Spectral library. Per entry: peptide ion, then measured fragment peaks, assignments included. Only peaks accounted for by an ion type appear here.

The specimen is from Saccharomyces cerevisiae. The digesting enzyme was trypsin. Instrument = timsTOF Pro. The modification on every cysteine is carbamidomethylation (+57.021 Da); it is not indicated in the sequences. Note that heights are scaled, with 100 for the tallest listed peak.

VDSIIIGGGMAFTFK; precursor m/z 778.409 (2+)
274.136:5 <a(3)>
284.123:30 <b(3)-H2O>
302.135:31 <b(3)>
314.208:5 <internal SII>
316.148:9 <internal DSI>
387.225:49 <a(4)>
395.233:17 <y(3)>
397.206:40 <b(4)-H2O>
415.219:61 <b(4)>
500.310:40 <a(5)>
510.291:20 <b(5)-H2O>
514.755:7 <y(10)^2>
528.302:52 <b(5)>
542.297:6 <y(4)>
613.335:15 <y(5)>
613.389:7 <a(6)>
623.377:15 <b(6)-H2O>
641.388:21 <b(6)>
698.405:5 <b(7)>
858.416:33 <y(8)>
915.438:100 <y(9)>
1028.522:73 <y(10)>
1141.603:18 <y(11)>
Match confidence: near certain

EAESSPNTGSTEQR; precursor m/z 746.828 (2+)
330.131:5 <b(3)>
399.151:2 <b(4)-H2O>
417.157:2 <b(4)>
476.198:2 <a(5)>
486.182:16 <b(5)-H2O>
495.237:7 <y(9)^2>
495.736:8 <y(9)^2 M+1>
504.194:8 <b(5)>
533.261:2 <y(4)>
538.750:5 <y(10)^2>
582.263:2 <y(11)^2>
620.293:4 <y(5)>
646.794:2 <y(12)^2>
647.291:2 <y(12)^2 M+1>
677.320:15 <y(6)>
715.295:2 <b(7)>
778.360:3 <y(7)>
816.332:4 <b(8)>
892.401:5 <y(8)>
972.439:5 <y(9)-NH3>
989.463:24 <y(9)>
1492.648:100 <precursor>
Match confidence: near certain

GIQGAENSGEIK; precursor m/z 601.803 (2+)
299.166:11 <b(3)>
507.747:67 <y(10)-H2O^2>
508.233:12 <y(10)-NH3^2>
516.750:54 <y(10)^2>
533.296:20 <y(5)>
647.336:23 <y(6)>
670.313:10 <b(7)>
776.375:76 <y(7)>
847.409:16 <y(8)>
904.437:100 <y(9)>
1015.467:14 <y(10)-NH3>
Match confidence: near certain

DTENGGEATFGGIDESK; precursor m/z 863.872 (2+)
234.141:1 <y(2)>
328.112:4 <b(3)-H2O>
346.126:4 <b(3)>
363.187:3 <y(3)>
442.158:1 <b(4)-H2O>
460.167:6 <b(4)>
478.213:14 <y(4)>
500.161:3 <b(5)-NH3>
517.186:6 <b(5)>
557.182:3 <b(6)-NH3>
574.208:4 <b(6)>
591.298:3 <y(5)>
648.318:7 <y(6)>
685.240:2 <b(7)-H2O>
686.221:6 <b(7)-NH3>
703.249:8 <b(7)>
705.340:25 <y(7)>
774.288:8 <b(8)>
852.410:16 <y(8)>
857.315:5 <b(9)-H2O>
875.335:5 <b(9)>
953.456:12 <y(9)>
1004.394:3 <b(10)-H2O>
1022.402:3 <b(10)>
1024.492:11 <y(10)>
1153.539:2 <y(11)>
1210.561:2 <y(12)>
1381.624:8 <y(14)>
1492.641:3 <y(15)-H2O>
1510.668:8 <y(15)>
1726.740:100 <precursor>
Match confidence: near certain

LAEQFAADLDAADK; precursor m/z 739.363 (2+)
314.170:17 <b(3)>
333.178:4 <y(3)>
404.213:6 <y(4)>
442.230:15 <b(4)>
519.241:15 <y(5)>
571.283:4 <b(5)-H2O>
582.779:9 <y(11)^2>
589.296:11 <b(5)>
632.326:9 <y(6)>
647.300:11 <y(12)^2>
682.815:8 <y(13)^2>
714.342:4 <b(7)-NH3>
747.351:17 <y(7)>
818.387:41 <y(8)>
889.426:31 <y(9)>
1036.491:26 <y(10)>
1164.559:8 <y(11)>
1477.719:100 <precursor>
Match confidence: near certain